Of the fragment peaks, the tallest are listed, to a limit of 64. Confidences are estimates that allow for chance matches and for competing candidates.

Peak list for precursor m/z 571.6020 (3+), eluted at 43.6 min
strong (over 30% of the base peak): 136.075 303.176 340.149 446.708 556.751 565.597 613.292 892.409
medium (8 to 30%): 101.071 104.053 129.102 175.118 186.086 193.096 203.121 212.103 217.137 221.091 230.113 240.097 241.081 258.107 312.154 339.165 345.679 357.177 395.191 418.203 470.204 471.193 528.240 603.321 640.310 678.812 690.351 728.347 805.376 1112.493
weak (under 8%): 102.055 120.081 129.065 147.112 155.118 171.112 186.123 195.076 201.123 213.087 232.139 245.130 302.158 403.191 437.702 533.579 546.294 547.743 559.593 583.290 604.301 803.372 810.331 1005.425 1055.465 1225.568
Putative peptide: QEVMIGYSDSGKDAGR
Probability: 50%
Alternatives: QEVMLGYSDSGKDAGR (50%)
The sequence fits with Ile and with Leu.
Observed mass: 1711.784 Da
Peak annotations for the first candidate: 101.071 a1, 102.055 imm E, 104.053 imm M, 129.065 internal AG, 136.075 imm Y, 171.112 internal IG, 175.118 y1, 186.123 internal GK, 193.096 internal GY-28, 217.137 internal MI-28, 221.091 internal GY, 230.113 a2, 232.139 y2, 240.097 b2-18, 241.081 b2-17, 245.130 internal MI, 258.107 b2, 303.176 y3, 339.165 b3-18, 340.149 b3-17, 345.679 y7^2+, 357.177 b3, 403.191 y8^2+, 418.203 y4, 437.702 y9-18^2+, 446.708 y9^2+, 470.204 b4-18, 471.193 b4-17, 528.240 y10^2+, 546.294 y5, 547.743 y11-18^2+, 556.751 y11^2+, 565.597 parent-18^3+, 583.290 b5-18, 603.321 y6, 613.292 y12^2+, 640.310 b6-18, 678.812 y13^2+, 690.351 y7, 728.347 y14^2+, 803.372 b7-18, 805.376 y8, 892.409 y9, 1005.425 b9-18, 1055.465 y10, 1112.493 y11, 1225.568 y12

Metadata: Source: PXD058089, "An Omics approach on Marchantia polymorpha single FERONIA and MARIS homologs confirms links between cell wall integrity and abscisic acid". Organism: Marchantia polymorpha. Conditions of this sample: run type: fraction series; material: thallus with rhizoids; pooled conditions: Tak-1, Tak-2, Mpfer-1, Mpmri-1; extract: strong cation exchange fractionation; fraction: SCX fraction 6. Proteolytic enzyme: trypsin. MS/MS on Q Exactive Plus, fragmentation by HCD.